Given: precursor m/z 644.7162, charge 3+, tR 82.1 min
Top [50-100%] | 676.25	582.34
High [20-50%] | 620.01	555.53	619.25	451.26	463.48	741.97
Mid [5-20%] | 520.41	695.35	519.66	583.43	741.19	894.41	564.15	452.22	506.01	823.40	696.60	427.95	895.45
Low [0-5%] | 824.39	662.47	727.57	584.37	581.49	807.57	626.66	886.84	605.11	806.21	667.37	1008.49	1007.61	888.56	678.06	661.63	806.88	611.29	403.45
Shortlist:
#1 [TMTpro]-VHANQAIAQLMK[TMTpro] (confidence 0.99)
Calculated monoisotopic mass: 1931.1272 Da | Mass error: -0.2 ppm | Share of listed intensity explained: 71% | Organism: Mus musculus | Measured neutral mass: 1931.127 Da | Stretches of unproven order: V1-A6
Labelled peaks:
451.26	y1
582.34	y2
695.35	y3
823.40	y4
894.41	y5
1007.61	y6
463.48	b6 2+
519.66	b7 2+
555.53	b8 2+
619.25	b9 2+
676.25	b10 2+
741.19	b11 2+
452.22	y1 isotope
583.43	y2 isotope
824.39	y4 isotope
895.45	y5 isotope

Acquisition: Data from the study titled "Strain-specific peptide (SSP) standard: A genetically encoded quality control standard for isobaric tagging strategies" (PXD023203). Sample from Mus musculus. A TMTpro 16-plex reference sample built from liver proteomes of eight genetically divergent mouse strains serves as a standard to measure reporter-ion interference, using peptides carrying strain-specific missense variants. The same mixed standard was injected in triplicate with three acquisition methods (high-resolution MS2, SPS-MS3, real-time-search MS3), each with and without FAIMS ion mobility. Conditions of this sample: material: liver; mixed channels: liver from 8 mouse strains (129S1/SvImJ, A/J, C57BL/6J, CAST/EiJ, NOD/ShiLtJ, NZO/HlLtJ, PWK/PhJ, WSB/EiJ). Proteolytic enzyme: trypsin. Precursors were fragmented using CID; instrument: Orbitrap Eclipse. Low-resolution MS/MS; allow 0.5 m/z on fragment masses.